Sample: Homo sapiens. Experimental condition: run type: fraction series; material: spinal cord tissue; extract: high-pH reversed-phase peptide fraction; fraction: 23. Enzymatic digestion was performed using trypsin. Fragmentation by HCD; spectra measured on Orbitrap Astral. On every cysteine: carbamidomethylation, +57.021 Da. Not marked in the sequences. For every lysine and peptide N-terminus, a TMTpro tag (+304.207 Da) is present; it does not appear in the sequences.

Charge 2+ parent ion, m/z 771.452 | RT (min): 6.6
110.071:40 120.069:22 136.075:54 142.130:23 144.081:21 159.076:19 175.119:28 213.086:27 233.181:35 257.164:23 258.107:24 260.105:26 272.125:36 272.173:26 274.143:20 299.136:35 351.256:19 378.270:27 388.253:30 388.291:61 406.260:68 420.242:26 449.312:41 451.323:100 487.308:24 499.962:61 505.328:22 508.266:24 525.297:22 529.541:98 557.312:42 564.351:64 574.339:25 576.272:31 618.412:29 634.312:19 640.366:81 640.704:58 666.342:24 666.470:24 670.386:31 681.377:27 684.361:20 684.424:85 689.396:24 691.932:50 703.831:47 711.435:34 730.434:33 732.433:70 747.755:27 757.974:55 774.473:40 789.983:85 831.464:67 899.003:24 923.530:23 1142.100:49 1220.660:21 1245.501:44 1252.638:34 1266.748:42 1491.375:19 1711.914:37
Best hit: TWPAAPYK (prob. 0.85) / something else (prob. 0.15)
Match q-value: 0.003
Protein: Unconventional myosin-Ia (MYO1A, Q9UBC5)
Residues: 804-811
Precursor neutral mass: 1540.889 Da
Order not fixed by the main ion series: W2-P3, P6-Y7
Matched peaks:
| m/z | ion |
|---|---|
| 451.32 | y1+ |
| 406.26 | b1+ |
| 831.46 | b5+ |
| 564.35 | a2+ |
| 136.08 | Imm-Y |
| 711.44 | y3+ |
| 378.27 | a1+ |
| 574.34 | b2-H2O+ |
| 689.40 | b3+ |